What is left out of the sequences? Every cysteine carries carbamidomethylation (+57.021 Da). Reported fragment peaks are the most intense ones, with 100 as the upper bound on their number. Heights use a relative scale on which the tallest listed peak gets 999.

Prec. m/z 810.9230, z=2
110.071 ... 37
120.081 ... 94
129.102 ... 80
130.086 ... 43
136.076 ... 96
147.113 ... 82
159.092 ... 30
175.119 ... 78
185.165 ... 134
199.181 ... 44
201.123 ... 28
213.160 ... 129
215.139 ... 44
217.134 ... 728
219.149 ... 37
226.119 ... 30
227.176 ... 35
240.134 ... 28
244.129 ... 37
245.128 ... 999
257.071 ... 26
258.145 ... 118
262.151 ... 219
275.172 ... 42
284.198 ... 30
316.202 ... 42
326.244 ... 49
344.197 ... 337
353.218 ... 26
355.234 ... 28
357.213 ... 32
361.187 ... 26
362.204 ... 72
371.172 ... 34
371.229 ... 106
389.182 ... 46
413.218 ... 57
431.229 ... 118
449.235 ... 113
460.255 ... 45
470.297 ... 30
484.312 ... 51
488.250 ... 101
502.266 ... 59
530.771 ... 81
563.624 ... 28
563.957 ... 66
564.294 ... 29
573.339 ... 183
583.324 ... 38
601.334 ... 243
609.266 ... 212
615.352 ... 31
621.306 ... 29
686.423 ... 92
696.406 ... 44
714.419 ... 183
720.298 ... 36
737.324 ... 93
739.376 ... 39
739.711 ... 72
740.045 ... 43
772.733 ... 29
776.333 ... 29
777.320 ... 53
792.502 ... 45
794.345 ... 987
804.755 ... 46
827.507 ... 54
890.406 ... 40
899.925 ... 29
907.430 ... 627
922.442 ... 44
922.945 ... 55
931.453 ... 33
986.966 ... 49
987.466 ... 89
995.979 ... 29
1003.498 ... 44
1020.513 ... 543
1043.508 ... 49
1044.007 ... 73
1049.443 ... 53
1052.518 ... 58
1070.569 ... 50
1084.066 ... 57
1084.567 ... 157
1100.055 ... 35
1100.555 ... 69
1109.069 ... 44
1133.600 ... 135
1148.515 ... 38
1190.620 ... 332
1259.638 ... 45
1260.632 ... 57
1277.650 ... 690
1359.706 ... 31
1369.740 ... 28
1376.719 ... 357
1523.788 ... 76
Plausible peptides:
* PFVSGLLIGQCSSQK (99%)
Molecular formula: C71H117N19O22S | Monoisotopic mass: 1619.8341 Da | Cleavages seen: 14 of 14 | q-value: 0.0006 | Protein's organism: Mus musculus
Ion assignments: 147.113 y1 | 275.172 y2 | 362.204 y3 | 449.235 y4 | 609.266 y5 | 737.324 y6 | 794.345 y7 | 907.430 y8 | 1020.513 y9 | 1133.600 y10 | 1190.620 y11 | 1277.650 y12 | 1376.719 y13 | 1523.788 y14 | 245.128 b2 | 344.197 b3 | 431.229 b4 | 488.250 b5 | 601.334 b6 | 714.419 b7 | 827.507 b8 | 1259.638 b12 | 129.102 y1-H2O | 130.086 y1-NH3 | 258.145 y2-NH3 | 720.298 y6-NH3 | 776.333 y7-H2O | 777.320 y7-NH3 | 890.406 y8-NH3 | 1260.632 y12-NH3 | 413.218 b4-H2O | 583.324 b6-H2O | 696.406 b7-H2O | 217.134 a2 | 316.202 a3 | 460.255 a5 | 573.339 a6 | 686.423 a7 | 199.181 LL-CO internal | 226.119 VSG-H2O internal | 227.176 LL internal | 244.129 VSG internal | 284.198 GLL internal | 357.213 VSGL internal | 371.229 SGLL internal | 120.081 immonium F

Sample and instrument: Sample organism: Mus musculus. For digestion, trypsin was used. Note that the data were acquired on Orbitrap Fusion Lumos with HCD fragmentation.